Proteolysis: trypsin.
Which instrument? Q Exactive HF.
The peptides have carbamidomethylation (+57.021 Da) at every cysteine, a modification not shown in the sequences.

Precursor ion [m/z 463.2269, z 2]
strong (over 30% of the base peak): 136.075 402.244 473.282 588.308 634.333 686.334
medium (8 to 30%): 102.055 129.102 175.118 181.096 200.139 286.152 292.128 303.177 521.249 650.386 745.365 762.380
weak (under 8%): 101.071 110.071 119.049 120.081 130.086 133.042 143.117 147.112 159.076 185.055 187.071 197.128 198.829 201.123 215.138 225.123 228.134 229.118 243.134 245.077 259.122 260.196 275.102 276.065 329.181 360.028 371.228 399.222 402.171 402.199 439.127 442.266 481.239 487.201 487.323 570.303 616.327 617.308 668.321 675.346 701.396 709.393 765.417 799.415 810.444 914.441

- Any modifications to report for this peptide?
  Modifications to report: none.

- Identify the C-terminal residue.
  Lysine (K)

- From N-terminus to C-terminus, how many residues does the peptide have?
  The peptide is 7 residues long.

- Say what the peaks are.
  147.11 [y(1) +K] | 260.20 [y(2) +L] | 487.32 [y(4) +VQ] | 650.39 [y(5) +Y] | 765.42 [y(6) +D] | 276.07 [b(2) +CD] | 439.13 [b(3) +Y] | 129.10 [y(1)-H2O] | 130.09 [y(1)-NH3] | 371.23 [y(3)-NH3] | 133.04 [a(1)] | 101.07 [imm Q] | 136.08 [imm Y]

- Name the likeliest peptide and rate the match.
  CDYVQLK [high]
Probably co-isolated: AKELEDIDAVQR (3+), giving 175.12 [y(1)] | 200.14 [b(2)] | 303.18 [y(2)] | 329.18 [b(3)] | 402.24 [y(3)] | 442.27 [b(4)] | 473.28 [y(4)] | 588.31 [y(5)] | 686.33 [b(6)] | 701.40 [y(6)] | 799.42 [b(7)] | 914.44 [b(8)]